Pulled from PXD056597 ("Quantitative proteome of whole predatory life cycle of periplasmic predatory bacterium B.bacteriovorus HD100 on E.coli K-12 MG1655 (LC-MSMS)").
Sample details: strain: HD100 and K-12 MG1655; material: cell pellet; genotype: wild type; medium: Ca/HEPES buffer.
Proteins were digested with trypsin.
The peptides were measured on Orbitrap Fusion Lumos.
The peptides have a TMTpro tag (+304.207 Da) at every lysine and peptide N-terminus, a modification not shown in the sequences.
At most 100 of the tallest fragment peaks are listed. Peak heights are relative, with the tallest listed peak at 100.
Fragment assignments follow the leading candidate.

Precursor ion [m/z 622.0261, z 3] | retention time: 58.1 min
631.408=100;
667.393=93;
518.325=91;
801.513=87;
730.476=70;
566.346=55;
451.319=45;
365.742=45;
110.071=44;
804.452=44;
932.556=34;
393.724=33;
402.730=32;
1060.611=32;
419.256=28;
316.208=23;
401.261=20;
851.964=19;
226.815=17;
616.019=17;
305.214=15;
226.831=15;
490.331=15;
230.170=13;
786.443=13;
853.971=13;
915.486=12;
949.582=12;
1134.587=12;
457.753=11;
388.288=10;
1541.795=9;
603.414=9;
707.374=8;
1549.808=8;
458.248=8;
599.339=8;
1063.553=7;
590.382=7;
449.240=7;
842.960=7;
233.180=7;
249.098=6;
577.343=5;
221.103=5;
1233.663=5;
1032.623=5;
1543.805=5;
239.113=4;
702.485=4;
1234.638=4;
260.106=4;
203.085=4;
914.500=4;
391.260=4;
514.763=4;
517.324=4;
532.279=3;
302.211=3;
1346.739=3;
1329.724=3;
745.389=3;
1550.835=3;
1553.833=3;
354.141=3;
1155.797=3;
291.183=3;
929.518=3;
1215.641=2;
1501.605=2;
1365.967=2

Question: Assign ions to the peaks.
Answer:
110.07 immonium H
203.09 int. AM
221.10 int. HT-H2O
239.11 int. HT
260.11 int. MQ
305.21 cleaved tag
354.14 int. HTD
391.26 a1
393.72 y4-H2O²⁺
402.73 y4²⁺
419.26 b1
451.32 y1
457.75 y5-H2O²⁺
458.25 y5-NH3²⁺
490.33 a2
518.33 b2
532.28 y6²⁺
566.35 y2
599.34 b8²⁺
603.41 a3
616.02 precursor-H2O³⁺
631.41 b3
667.39 y3
702.49 a4
707.37 b10²⁺
730.48 b4
786.44 y4-H2O
801.51 b5
804.45 y4
914.50 y5-H2O
915.49 y5-NH3
932.56 b6
1032.62 a7
1060.61 b7
1063.55 y6
1134.59 y7
1215.64 y8-H2O
1233.66 y8
1329.72 y9-NH3
1346.74 y9

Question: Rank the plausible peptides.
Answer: {"NVIVAMQHTDK": "99%"}

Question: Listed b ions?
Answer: b1, b2, b3, b4, b5, b6, b7, b8 and b10.

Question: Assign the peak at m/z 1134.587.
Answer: The peak at m/z 1134.587 is y7: the last 7 residues (AMQHTDK), charge 1+.